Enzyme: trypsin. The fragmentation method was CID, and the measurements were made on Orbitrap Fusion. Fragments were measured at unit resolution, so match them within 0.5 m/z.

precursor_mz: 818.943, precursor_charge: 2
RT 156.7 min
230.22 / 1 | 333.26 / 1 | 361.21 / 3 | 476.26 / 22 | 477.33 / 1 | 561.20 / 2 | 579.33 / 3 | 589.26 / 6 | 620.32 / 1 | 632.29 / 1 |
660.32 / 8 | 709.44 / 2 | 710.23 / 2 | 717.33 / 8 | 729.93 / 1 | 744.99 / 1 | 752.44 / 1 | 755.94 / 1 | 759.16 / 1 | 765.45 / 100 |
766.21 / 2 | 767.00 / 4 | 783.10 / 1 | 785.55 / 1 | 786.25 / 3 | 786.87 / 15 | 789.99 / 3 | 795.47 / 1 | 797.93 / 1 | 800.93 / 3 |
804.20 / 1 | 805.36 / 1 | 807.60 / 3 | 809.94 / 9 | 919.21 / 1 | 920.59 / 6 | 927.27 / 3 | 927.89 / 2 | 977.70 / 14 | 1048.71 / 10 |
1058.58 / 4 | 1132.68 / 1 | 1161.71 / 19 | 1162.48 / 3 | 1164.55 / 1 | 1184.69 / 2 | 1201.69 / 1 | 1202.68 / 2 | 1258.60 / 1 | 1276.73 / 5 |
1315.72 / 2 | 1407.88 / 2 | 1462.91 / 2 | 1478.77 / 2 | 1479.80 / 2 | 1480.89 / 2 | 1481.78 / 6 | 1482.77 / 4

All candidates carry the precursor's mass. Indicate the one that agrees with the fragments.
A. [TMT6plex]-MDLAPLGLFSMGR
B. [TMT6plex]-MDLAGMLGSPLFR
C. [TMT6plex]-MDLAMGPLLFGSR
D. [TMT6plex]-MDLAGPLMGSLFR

Answer: D
Matched b and y ions stand at 12 for A, 13 for B, 11 for C and 17 for D.

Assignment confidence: near certain, 99%
Peak identities:
| m/z | ion |
|---|---|
| 579.33 | y5 |
| 920.59 | y8 |
| 977.70 | y9 |
| 1048.71 | y10 |
| 1161.71 | y11 |
| 1276.73 | y12 |
| 361.21 | b1 |
| 476.26 | b2 |
| 589.26 | b3 |
| 660.32 | b4 |
| 717.33 | b5 |
| 1058.58 | b8 |
| 1202.68 | b10 |
| 1315.72 | b11 |
| 1462.91 | b12 |
| 809.94 | parent-H2O++ |
| 477.33 | b2 13C |